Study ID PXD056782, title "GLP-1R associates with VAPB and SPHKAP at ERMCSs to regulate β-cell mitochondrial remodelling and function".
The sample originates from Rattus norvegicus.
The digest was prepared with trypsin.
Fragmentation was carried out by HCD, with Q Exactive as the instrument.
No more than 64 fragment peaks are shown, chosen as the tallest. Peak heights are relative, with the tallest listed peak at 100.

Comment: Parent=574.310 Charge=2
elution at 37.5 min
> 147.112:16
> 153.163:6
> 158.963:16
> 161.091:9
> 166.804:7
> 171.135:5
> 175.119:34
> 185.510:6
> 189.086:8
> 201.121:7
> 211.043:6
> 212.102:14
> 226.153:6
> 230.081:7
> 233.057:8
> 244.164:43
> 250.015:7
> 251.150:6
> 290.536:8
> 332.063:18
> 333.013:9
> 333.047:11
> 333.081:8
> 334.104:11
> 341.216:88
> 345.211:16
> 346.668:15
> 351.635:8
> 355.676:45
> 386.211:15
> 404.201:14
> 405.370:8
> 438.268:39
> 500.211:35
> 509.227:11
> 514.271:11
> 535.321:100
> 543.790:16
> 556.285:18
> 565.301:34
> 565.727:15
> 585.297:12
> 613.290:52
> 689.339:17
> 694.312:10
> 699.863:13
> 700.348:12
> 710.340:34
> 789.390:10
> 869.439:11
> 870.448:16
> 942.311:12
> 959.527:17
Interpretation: TSSSHLPPPPK - 99%
Mods: none
Explained intensity: 60%
Cleavages seen: 7 of 10
Stretches of unproven order: T1-S2, S3-H5
Ions assigned: {"147.112": "y1", "161.091": "a2", "189.086": "b2", "226.153": "y2-H2O", "244.164": "y2", "251.150": "internal HL", "341.216": "y3", "346.668": "b7-H2O++", "355.676": "b7++", "404.201": "b8++", "438.268": "y4", "500.211": "b5", "535.321": "y5", "565.301": "p-H2O++", "585.297": "a6", "613.290": "b6", "710.340": "b7", "789.390": "b8-H2O", "959.527": "y9"}